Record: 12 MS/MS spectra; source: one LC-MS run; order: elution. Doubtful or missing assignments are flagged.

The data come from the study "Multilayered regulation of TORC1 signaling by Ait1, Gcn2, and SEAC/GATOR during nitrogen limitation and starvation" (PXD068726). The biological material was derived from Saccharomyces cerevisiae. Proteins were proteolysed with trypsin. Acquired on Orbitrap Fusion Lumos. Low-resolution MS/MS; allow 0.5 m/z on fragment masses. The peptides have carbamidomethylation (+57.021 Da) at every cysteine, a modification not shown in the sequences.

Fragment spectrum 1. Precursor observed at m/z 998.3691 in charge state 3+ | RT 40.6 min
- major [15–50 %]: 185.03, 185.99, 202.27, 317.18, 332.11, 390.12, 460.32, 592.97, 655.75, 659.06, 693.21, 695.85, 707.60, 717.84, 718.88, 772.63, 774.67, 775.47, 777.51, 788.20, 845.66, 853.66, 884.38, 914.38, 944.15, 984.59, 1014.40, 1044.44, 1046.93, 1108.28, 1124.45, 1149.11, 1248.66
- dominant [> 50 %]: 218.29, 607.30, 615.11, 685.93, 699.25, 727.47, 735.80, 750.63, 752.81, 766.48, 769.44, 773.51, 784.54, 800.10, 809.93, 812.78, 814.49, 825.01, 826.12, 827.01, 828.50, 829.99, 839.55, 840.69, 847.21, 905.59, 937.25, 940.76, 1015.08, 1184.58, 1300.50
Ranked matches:
  ANSDCNDKTDCNANNDCSNESDCNAK - 90%
Protein's organism: Saccharomyces cerevisiae; Precursor neutral mass: 2992.085 Da
Annotation:
218.29,y2
332.11,y3
607.30,y5
800.10,y14²⁺
905.59,b16²⁺ or b8
937.25,y16²⁺ or y8
1184.58,y10

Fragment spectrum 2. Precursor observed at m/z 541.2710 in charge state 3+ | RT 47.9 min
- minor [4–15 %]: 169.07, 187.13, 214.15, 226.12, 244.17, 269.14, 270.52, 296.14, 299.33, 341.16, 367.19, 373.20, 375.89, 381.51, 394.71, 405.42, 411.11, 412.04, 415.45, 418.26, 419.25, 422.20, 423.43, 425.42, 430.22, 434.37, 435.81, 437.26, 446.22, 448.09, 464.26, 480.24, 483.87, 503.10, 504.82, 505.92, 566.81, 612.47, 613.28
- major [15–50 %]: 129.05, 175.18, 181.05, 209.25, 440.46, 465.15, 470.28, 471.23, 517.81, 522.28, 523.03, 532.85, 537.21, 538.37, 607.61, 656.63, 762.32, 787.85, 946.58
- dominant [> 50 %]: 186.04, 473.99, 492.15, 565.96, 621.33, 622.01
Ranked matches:
  NVPT[+79.9663]PSPSPKPQHR - 90%
  NVPTPS[+79.9663]PSPKPQHR - 10%
Protein's organism: Saccharomyces cerevisiae; Precursor neutral mass: 1620.791 Da
Annotation for the first candidate:
175.18,y1
186.04,a2
214.15,b2
425.42,y7²⁺
430.22,b9-H3PO4²⁺
470.28,b9-H2O²⁺ or y12³⁺
473.99,y8²⁺
492.15,b4
537.21,y4
565.96,y10²⁺
656.63,y11²⁺
762.32,y6 or b8-H3PO4
946.58,y8

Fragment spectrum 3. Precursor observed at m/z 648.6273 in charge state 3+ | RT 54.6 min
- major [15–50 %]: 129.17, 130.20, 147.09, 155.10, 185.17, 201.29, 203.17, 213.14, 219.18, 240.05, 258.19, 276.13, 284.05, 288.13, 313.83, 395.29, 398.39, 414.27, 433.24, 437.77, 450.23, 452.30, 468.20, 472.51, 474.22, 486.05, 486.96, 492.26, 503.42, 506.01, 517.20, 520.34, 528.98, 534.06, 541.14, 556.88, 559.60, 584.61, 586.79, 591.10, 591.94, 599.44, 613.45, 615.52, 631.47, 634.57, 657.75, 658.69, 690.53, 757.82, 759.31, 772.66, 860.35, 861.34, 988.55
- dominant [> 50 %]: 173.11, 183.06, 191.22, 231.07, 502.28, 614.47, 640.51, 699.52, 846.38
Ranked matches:
  EATETSS[+79.9663]AVQTKEPEEK - 60%
  EATETS[+79.9663]SAVQTKEPEEK - 20%
  EATET[+79.9663]SSAVQTKEPEEK - 10%
Protein's organism: Saccharomyces cerevisiae; Precursor neutral mass: 1942.860 Da
Annotation for the first candidate:
129.17,y1-H2O
147.09,y1
173.11,a2
276.13,y2
502.28,y4
631.47,y5
657.75,b12²⁺ or y12-H3PO4²⁺
757.82,y13²⁺
759.31,y6
860.35,y7
861.34,y7+i
988.55,y8

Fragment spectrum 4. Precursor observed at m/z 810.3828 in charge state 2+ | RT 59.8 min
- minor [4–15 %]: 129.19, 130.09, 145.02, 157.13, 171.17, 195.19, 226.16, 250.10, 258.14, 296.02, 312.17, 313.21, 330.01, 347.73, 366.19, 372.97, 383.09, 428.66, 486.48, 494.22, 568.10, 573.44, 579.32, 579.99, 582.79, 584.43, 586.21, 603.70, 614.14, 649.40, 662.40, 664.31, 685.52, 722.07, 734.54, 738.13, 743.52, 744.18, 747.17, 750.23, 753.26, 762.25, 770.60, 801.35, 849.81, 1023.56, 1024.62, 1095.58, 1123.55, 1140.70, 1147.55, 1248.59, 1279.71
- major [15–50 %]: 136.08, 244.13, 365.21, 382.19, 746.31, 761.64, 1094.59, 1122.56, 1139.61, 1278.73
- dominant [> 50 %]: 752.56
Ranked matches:
  RNTNIYSSSVSS[+79.9663]PK - 90%
  RNTNIYSSSVS[+79.9663]SPK - 10%
Protein's organism: Saccharomyces cerevisiae; Precursor neutral mass: 1618.751 Da
Annotation for the first candidate:
129.19,a1 or y1-H2O
136.08,imm. Y
226.16,y2-H2O
244.13,y2
486.48,b4
568.10,y10²⁺
579.32,y5-H2O
586.21,y6-H3PO4
734.54,a6
753.26,y7-H2O
761.64,prec-H3PO4²⁺
762.25,b6
801.35,prec-H2O²⁺
1023.56,b9
1024.62,b9+i
1094.59,a10
1122.56,b10
1123.55,b10+i
1248.59,y11
1278.73,b12-H3PO4
1279.71,b12-H3PO4+i

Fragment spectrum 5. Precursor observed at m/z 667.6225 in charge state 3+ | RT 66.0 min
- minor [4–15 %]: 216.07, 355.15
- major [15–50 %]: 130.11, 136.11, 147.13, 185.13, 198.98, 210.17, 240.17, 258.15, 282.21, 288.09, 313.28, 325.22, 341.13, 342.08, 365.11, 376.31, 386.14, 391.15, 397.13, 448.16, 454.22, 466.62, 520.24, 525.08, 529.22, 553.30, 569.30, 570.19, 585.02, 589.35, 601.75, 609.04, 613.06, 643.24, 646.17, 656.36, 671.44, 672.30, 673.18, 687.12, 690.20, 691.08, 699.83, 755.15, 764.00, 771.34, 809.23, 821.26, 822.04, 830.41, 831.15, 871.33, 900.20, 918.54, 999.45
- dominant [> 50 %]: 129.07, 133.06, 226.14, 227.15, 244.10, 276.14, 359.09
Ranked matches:
  DQDQSSPKVEVTS[+79.9663]EDEK - 90%
  DQDQSSPKVEVT[+79.9663]SEDEK - 5%
Protein's organism: Saccharomyces cerevisiae; Precursor neutral mass: 1999.846 Da
Annotation for the first candidate:
129.07,y1-H2O
147.13,y1
216.07,a2
226.14,b2-H2O
244.10,b2
276.14,y2
341.13,b3-H2O
359.09,b3
391.15,y3
520.24,y4
589.35,y5-H3PO4
643.24,b6-H2O
687.12,y5
690.20,y6-H3PO4
822.04,y14²⁺
830.41,y15-H3PO4²⁺

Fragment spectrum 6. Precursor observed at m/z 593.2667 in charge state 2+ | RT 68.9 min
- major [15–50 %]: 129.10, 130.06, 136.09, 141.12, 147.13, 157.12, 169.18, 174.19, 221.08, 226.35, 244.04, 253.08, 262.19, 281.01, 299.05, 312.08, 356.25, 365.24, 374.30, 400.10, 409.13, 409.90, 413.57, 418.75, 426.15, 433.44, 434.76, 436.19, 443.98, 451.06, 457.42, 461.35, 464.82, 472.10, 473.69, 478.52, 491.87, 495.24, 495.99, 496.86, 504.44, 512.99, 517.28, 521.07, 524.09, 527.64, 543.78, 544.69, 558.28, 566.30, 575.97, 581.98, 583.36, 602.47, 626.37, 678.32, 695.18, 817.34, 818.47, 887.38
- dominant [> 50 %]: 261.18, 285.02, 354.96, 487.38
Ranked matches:
  NS[+79.9663]SSQDLLNK - 85%
  NSS[+79.9663]SQDLLNK - 15%
Protein's organism: Saccharomyces cerevisiae; Precursor neutral mass: 1184.519 Da
Annotation for the first candidate:
129.10,y1-H2O
147.13,y1
261.18,y2
356.25,y3-H2O
374.30,y3
487.38,y4
544.69,prec-H3PO4²⁺
602.47,y5
817.34,y7

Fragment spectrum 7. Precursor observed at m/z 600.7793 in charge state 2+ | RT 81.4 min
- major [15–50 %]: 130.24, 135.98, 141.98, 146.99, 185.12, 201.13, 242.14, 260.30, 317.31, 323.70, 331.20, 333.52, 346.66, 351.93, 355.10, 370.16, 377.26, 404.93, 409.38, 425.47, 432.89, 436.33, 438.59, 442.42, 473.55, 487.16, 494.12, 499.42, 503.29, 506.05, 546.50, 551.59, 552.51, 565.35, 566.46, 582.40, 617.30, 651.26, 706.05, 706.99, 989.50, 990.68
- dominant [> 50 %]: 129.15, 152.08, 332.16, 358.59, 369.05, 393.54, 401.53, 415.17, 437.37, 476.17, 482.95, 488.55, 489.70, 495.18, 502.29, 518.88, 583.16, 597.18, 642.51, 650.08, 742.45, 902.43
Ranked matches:
  ISS[+79.9663]TDEEVLK - 65%
  ISST[+79.9663]DEEVLK - 25%
Protein's organism: Saccharomyces cerevisiae; Precursor neutral mass: 1199.544 Da
Annotation for the first candidate:
129.15,y1-H2O
146.99,y1
201.13,b2
260.30,y2
551.59,prec-H3PO4²⁺
617.30,y5
902.43,y8-H3PO4
989.50,y9-H3PO4

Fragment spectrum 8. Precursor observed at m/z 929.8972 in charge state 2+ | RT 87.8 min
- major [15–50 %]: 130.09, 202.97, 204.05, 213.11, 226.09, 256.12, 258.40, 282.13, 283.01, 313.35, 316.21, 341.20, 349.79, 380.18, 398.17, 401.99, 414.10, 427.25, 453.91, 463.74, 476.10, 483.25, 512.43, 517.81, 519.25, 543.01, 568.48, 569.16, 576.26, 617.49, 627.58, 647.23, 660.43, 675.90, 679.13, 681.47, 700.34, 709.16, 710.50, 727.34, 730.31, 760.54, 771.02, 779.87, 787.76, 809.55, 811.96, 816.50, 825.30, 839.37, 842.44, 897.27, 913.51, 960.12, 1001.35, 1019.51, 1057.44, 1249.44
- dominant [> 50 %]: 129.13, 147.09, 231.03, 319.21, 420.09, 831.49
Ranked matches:
  TENS[+79.9663]VDNGSDLAGVTDGK - 95%
Protein's organism: Saccharomyces cerevisiae; Precursor neutral mass: 1857.780 Da
Annotation:
147.09,y1
202.97,a2
204.05,y2
231.03,b2
319.21,y3
414.10,b4-H3PO4
420.09,y4
519.25,y5
576.26,y6
647.23,y7
709.16,b6-NH3
760.54,y8
897.27,b8
1001.35,b10-H3PO4
1019.51,y11

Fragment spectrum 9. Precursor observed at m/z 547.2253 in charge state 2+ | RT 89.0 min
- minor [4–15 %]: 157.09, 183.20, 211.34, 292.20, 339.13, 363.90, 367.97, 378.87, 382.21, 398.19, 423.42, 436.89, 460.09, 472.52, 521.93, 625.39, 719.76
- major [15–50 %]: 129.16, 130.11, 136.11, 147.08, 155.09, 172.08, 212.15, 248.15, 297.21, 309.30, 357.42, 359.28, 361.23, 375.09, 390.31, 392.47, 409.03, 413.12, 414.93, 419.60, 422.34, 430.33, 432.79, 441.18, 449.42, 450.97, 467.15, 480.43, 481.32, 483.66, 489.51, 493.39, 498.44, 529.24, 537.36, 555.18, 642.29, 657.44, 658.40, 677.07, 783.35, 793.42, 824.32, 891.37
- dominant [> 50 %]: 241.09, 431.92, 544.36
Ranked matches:
  NGS[+79.9663]INS[+79.9663]LTK - 99%
Protein's organism: Saccharomyces cerevisiae; Precursor neutral mass: 1092.436 Da
Annotation:
129.16,y1-H2O
147.08,y1
155.09,b2-NH3
172.08,b2
241.09,b3-H3PO4
248.15,y2
339.13,b3
361.23,y3
430.33,y4-H3PO4
441.18,y8-H3PO4²⁺
498.44,prec-H3PO4²⁺
544.36,y5-H3PO4
642.29,y5
657.44,y6-H3PO4
824.32,y7-H3PO4

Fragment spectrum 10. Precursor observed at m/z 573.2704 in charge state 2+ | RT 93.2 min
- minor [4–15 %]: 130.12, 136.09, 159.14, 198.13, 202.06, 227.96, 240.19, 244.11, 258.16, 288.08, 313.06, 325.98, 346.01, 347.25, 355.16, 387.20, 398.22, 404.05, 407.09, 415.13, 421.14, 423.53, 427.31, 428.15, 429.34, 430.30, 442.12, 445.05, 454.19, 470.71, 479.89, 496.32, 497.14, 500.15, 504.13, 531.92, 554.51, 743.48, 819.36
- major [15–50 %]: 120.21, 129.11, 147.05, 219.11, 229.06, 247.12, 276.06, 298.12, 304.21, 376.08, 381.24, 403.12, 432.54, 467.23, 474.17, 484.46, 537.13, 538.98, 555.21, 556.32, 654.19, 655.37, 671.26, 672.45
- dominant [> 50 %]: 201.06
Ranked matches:
  DIFVASS[+79.9663]AQK - 70%
  DIFVAS[+79.9663]SAQK - 25%
Protein's organism: Saccharomyces cerevisiae; Precursor neutral mass: 1144.526 Da
Annotation for the first candidate:
120.21,imm. F
147.05,y1
201.06,a2
229.06,b2
346.01,y3
376.08,b3
415.13,y4-H3PO4
671.26,y6
819.36,y8-H3PO4

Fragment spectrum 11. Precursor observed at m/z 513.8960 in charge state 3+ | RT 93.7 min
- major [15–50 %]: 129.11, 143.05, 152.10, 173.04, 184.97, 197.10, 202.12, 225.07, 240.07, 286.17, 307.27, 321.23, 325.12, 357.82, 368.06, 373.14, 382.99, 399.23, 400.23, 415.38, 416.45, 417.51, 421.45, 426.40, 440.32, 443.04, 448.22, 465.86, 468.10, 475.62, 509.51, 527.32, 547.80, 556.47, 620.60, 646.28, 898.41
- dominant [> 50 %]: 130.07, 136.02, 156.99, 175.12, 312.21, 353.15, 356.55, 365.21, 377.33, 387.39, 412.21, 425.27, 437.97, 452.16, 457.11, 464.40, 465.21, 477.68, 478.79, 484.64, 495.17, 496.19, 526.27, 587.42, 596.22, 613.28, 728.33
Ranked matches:
  SNSWS[+79.9663]GLDSTLHR - 70%
  SNS[+79.9663]WSGLDSTLHR - 25%
Protein's organism: Saccharomyces cerevisiae; Precursor neutral mass: 1538.666 Da
Annotation for the first candidate:
175.12,y1
202.12,b2
312.21,y2
421.45,y7²⁺
425.27,y3
464.40,b8²⁺
526.27,y4
613.28,y5
728.33,y6
898.41,y8

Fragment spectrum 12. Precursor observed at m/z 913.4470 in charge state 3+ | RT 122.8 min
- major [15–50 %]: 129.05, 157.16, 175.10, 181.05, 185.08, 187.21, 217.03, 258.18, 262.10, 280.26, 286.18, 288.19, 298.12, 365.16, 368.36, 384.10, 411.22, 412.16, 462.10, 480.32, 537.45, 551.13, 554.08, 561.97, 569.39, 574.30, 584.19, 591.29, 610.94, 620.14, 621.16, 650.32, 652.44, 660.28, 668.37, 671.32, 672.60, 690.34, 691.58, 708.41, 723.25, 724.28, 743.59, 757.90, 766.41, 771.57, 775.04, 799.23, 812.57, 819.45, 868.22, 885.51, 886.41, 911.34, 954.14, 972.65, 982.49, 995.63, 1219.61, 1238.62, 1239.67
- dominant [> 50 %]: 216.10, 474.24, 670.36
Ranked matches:
  SQVGEAPSLLSSNNTS[+79.9663]NSNTPVSVIR - 35%
  SQVGEAPSLLSSNNT[+79.9663]SNSNTPVSVIR - 20%
  SQVGEAPSLLS[+79.9663]SNNTSNSNTPVSVIR - 10%
  SQVGEAPSLLSS[+79.9663]NNTSNSNTPVSVIR - 10%
Precursor neutral mass: 2737.319 Da
Annotation for the first candidate:
157.16,y1-H2O
175.10,y1
216.10,b2
288.19,y2
298.12,b3-NH3
474.24,y4
670.36,y6
671.32,y6+i
743.59,b15²⁺
771.57,y7
885.51,y8
972.65,y9
982.49,b10